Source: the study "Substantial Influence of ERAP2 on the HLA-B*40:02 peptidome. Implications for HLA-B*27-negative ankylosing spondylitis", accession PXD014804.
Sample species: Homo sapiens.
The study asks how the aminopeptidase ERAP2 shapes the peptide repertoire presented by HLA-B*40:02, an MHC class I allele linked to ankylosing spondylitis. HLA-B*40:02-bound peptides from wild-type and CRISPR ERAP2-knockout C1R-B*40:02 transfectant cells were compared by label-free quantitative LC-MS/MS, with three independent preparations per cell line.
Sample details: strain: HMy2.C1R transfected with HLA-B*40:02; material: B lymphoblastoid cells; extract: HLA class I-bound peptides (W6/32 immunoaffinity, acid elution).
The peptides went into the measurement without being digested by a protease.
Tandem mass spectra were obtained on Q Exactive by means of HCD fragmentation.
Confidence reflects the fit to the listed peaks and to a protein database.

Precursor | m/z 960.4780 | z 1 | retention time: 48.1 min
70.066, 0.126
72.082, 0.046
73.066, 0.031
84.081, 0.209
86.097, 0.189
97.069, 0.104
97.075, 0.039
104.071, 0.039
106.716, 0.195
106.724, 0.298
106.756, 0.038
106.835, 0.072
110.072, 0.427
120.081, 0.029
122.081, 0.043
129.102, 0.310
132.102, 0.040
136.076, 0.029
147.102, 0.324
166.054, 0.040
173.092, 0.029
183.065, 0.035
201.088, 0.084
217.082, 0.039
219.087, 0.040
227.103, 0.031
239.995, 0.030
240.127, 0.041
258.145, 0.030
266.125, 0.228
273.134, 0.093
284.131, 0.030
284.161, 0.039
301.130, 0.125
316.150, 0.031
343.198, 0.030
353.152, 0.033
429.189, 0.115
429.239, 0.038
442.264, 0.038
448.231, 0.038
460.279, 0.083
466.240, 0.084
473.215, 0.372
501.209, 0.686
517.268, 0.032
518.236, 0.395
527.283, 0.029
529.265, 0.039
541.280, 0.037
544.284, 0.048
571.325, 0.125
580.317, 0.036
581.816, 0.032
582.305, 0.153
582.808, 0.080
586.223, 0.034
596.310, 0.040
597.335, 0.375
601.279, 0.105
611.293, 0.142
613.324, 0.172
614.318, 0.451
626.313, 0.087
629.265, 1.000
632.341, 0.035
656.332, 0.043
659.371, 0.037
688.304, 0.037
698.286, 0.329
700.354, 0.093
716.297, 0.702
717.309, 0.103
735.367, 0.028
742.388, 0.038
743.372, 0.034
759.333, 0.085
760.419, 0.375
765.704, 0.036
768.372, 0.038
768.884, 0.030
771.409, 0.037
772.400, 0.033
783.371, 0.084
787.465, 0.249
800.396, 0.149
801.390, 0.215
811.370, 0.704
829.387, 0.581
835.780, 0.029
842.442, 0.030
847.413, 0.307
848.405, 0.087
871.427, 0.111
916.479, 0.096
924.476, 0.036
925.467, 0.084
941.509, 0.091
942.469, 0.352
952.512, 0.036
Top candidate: AEYHQSIL
ID confidence: 99%
Formula: C43H65N11O14; Calculated mass: 959.4712 Da; Share of listed intensity explained: 52%; From protein: Programmed cell death 6-interacting protein (PDCD6IP, Q8WUM4); Residues: 256-263; Residues the ladder does not order: A1-E2
Marked peaks:
86.097,imm. L/I
110.072,imm. H
132.102,y1
136.076,imm. Y
173.092,a2
201.088,b2
266.125,internal-HQ
273.134,internal-YH-CO
301.130,internal-YH
429.189,internal-YHQ
442.264,y4-H2O
460.279,y4
466.240,internal-HQSI
473.215,a4
501.209,b4
580.317,y5-NH3
597.335,y5
629.265,b5
688.304,a6
698.286,b6-H2O
716.297,b6
742.388,y6-H2O
743.372,y6-NH3
801.390,a7
811.370,b7-H2O
829.387,b7
871.427,y7-H2O
942.469,parent-H2O